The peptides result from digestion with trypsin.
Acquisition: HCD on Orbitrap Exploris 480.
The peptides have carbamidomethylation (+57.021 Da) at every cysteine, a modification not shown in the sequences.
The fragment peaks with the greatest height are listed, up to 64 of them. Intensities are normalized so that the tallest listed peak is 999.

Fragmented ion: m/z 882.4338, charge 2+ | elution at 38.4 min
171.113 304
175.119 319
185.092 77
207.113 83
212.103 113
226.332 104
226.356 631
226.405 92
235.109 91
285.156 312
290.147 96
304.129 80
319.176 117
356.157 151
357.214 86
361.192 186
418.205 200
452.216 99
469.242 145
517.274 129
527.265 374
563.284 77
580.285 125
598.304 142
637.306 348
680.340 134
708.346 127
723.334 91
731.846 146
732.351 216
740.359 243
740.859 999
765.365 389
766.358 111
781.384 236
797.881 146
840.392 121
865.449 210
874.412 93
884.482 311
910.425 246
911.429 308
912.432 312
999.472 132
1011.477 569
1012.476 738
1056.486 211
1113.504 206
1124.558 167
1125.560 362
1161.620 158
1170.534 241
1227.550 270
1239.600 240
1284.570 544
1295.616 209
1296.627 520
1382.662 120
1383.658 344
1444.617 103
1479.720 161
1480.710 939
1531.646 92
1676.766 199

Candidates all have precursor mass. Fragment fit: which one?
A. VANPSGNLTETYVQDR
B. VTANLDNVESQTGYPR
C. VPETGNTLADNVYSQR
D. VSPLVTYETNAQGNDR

Pick A, VANPSGNLTETYVQDR.

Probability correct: 99%
Labelled peaks: b2 = 171.113, y1 = 175.119, b3 = 285.156, y2 = 290.147, int. NPSG = 356.157, y3 = 418.205, b5-NH3 = 452.216, b5 = 469.242, y4 = 517.274, y5 = 680.340, y13-NH3^2 = 731.846, y13-NH3^2 isotope = 732.351, y13^2 = 740.359, y6 = 781.384, y7 = 910.425, y8 = 1011.477, y9 = 1124.558, y11 = 1295.616, y12 = 1382.662, y13 = 1479.720
Apparently also in the isolation window: FSSCGGGGGSFGAGGGFGSR, charge 2, m/z 883.37; its peaks: b2 = 235.109, y3 = 319.176, y6 = 580.285, y7 = 637.306, y8 = 708.346, y9 = 765.365, y10 = 912.432, y11 = 999.472, y12 = 1056.486, y13 = 1113.504, y14 = 1170.534, y15 = 1227.550, y16 = 1284.570, y18 = 1531.646